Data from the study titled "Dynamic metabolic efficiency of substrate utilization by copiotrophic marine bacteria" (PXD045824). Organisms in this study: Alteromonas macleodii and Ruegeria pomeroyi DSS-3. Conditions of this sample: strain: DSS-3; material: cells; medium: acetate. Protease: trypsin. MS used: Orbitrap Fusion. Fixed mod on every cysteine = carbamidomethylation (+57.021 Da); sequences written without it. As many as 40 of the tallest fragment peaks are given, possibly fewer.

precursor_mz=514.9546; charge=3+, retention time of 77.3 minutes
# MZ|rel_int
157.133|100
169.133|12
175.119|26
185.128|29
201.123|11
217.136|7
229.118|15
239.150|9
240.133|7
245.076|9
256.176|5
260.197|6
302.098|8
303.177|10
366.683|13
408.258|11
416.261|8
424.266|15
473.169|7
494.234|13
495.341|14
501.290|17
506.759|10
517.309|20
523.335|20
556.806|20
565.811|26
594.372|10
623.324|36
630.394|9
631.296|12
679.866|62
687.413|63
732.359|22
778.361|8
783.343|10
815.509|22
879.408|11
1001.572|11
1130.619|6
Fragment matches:
175.119 → y1+ +R
303.177 → y2+ +Q
416.261 → y3+ +L
517.309 → y4+ +T
630.394 → y5+ +L
687.413 → y6+ +G
815.509 → y7+ +K
408.258 → y7++
1001.572 → y9+ +GE
501.290 → y9++
1130.619 → y10+ +E
565.811 → y10++
623.324 → y11++ +D
679.866 → y12++ +L
185.128 → b2+ +AI
556.806 → y10-H2O++
157.133 → a2+
201.123 → internal LD-CO
229.118 → internal LD
245.076 → internal DE
302.098 → internal DEG
Assignment: AILDEGEKGLTLQR
Chance of being right: 0.99
PTMs: none | Chemical formula: C66H115N19O23 | Precursor error: +0.4 ppm | Matched intensity: 71% | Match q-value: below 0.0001 | Protein: DNA gyrase subunit B (gyrB, Q5LWU8) | Order not shown by the fragments: A1-I2, G6-E7